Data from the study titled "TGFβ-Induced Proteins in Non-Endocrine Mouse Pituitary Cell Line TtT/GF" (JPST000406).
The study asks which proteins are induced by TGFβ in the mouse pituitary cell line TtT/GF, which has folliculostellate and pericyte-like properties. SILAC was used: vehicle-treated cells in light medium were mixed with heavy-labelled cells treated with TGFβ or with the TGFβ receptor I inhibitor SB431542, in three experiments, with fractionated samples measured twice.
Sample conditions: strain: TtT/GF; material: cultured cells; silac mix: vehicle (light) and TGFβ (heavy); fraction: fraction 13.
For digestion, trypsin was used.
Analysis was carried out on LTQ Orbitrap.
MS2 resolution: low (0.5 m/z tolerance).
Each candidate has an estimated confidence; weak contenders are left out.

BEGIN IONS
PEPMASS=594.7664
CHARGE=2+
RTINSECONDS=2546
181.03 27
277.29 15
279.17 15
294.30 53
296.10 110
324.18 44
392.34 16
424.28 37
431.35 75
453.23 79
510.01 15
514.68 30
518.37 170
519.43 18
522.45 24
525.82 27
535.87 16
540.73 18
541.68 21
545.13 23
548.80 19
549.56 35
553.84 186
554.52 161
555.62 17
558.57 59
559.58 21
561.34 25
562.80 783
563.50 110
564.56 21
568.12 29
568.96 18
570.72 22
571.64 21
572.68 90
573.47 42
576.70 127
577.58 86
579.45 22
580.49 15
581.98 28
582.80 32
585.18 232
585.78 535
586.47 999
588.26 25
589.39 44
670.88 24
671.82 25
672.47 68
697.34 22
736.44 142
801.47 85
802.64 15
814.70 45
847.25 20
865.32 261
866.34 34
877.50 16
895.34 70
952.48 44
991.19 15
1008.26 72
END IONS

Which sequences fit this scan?
C[Carbamidomethyl]YEM[Oxidation]ASHLR[Label:13C(6)] (firm, 99%)

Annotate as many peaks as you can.
294.30: y2
296.10: a2
324.18: b2
431.35: y3
453.23: b3
518.37: y4
519.43: y4 M+1
585.78: precursor-H2O++
589.39: y5
736.44: y6
865.32: y7
866.34: y7 M+1
895.34: b7

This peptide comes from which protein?
Profilin-1 (Pfn1, P62962), residues 128 to 136.